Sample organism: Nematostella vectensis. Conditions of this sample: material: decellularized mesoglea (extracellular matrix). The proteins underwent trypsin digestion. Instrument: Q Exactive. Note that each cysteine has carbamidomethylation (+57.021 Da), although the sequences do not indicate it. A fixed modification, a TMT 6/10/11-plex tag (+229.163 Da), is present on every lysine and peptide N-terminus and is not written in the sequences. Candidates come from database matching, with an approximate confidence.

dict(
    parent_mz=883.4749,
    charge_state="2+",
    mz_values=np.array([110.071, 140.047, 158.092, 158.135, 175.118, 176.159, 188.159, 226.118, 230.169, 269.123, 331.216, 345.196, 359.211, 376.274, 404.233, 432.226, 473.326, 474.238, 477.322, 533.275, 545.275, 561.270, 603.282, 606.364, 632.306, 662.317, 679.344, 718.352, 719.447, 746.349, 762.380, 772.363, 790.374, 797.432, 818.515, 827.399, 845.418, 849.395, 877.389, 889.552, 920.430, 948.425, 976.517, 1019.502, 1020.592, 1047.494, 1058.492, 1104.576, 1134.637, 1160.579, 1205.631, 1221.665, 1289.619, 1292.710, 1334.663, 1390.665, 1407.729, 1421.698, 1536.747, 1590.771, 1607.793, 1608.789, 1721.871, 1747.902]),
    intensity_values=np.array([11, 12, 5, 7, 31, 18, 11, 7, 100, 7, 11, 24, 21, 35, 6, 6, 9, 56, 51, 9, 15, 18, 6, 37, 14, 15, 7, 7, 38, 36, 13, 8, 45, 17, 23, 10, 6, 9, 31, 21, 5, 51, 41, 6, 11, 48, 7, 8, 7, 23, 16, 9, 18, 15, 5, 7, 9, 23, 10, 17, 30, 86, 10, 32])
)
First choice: EDASNMAVIETK [0.99]
PTMs: only the fixed ones
Calculated mass: 1764.9333 Da
Precursor mass error: +1.1 ppm
Bonds covered: 11 of 11
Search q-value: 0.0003
Protein: Alpha-macroglobulin receptor-binding domain-containing protein (NEMVEDRAFT_v1g11150, A7SSB9)
Residues: 466-477
Measured neutral mass: 1764.935 Da
Fragment assignments: 230.169 (tag ion) | 331.216 (a1) | 359.211 (b1) | 376.274 (y1) | 474.238 (b2) | 477.322 (y2) | 545.275 (b3) | 606.364 (y3) | 632.306 (b4) | 718.352 (a5) | 719.447 (y4) | 746.349 (b5) | 818.515 (y5) | 849.395 (a6) | 877.389 (b6) | 889.552 (y6) | 920.430 (a7) | 948.425 (b7) | 1019.502 (a8) | 1020.592 (y7) | 1047.494 (b8) | 1134.637 (y8) | 1160.579 (b9) | 1221.665 (y9) | 1289.619 (b10) | 1292.710 (y10) | 1390.665 (b11) | 1407.729 (y11)